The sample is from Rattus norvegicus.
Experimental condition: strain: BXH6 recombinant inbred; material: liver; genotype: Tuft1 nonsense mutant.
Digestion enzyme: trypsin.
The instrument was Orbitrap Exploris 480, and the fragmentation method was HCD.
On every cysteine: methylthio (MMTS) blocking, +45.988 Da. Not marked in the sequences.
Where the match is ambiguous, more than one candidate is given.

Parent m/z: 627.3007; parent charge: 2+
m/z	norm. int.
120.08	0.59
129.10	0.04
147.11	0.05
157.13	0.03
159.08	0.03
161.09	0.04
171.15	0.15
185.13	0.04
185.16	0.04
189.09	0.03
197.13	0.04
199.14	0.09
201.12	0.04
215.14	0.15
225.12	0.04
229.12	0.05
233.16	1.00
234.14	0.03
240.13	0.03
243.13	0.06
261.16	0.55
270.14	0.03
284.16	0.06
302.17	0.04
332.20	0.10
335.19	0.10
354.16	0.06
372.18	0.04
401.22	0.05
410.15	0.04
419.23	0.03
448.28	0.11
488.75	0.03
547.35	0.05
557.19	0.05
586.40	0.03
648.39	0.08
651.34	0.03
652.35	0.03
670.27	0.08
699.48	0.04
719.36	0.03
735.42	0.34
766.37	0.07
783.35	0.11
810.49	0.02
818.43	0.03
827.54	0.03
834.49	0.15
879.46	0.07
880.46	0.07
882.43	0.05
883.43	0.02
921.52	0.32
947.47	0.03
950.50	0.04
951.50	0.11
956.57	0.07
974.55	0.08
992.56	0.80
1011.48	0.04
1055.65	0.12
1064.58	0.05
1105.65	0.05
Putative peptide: ELEVLLM(+15.99)CNK (near certain)
Chemical formula: C52H92N12O17S3; Calculated mass: 1252.5866 Da; Precursor neutral mass: 1252.587 Da; Residues whose order the peaks leave open: E1-L2
Assignments: 129.10 = y1-H2O, 147.11 = y1, 215.14 = a2, 225.12 = b2-H2O, 243.13 = b2, 261.16 = y2, 354.16 = b3-H2O, 372.18 = b3, 410.15 = y3, 557.19 = y4, 670.27 = y5, 719.36 = y6-CH4SO, 783.35 = y6, 818.43 = y7-CH4SO, 882.43 = y7, 947.47 = y8-CH4SO, 1011.48 = y8
Likely interfering peptide: FLASVSTVLTSK/2 at m/z 626.86, with 234.14 = y2, 332.20 = b3, 335.19 = y3, 419.23 = b4, 448.28 = y4, 547.35 = y5, 648.39 = y6, 735.42 = y7, 834.49 = y8, 921.52 = y9, 992.56 = y10, 1105.65 = y11